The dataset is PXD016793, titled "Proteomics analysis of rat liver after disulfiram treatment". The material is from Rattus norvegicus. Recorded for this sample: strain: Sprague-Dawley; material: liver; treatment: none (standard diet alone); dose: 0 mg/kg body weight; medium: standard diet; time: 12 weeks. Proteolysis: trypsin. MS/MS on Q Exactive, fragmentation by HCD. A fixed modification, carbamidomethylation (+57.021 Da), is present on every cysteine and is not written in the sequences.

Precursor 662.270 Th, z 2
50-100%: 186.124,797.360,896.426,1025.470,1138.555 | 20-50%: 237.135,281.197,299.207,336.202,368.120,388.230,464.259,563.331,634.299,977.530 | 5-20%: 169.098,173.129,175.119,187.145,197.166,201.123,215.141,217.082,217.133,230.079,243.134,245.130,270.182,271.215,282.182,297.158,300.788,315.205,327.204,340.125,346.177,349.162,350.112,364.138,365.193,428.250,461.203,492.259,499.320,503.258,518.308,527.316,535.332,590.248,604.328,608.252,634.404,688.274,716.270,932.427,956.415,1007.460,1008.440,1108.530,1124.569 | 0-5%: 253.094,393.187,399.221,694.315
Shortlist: no peptide assigned
Neutral mass: 1322.525 Da